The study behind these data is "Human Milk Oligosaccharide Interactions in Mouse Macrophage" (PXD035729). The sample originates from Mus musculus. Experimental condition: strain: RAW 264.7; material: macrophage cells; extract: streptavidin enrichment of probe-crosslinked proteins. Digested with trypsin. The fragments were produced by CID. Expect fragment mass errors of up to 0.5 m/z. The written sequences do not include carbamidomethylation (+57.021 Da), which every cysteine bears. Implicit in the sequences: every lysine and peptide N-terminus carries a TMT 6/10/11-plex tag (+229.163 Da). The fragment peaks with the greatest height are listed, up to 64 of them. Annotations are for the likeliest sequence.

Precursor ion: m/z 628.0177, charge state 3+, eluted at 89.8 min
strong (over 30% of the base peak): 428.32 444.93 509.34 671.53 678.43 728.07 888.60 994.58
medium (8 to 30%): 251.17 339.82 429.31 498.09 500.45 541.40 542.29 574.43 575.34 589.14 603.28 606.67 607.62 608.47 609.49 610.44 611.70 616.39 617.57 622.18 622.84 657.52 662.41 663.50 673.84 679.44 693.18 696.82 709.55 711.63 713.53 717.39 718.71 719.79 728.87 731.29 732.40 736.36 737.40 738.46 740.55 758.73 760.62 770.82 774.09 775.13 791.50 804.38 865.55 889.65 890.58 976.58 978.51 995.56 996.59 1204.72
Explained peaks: no assignments
Peptide: no reliable match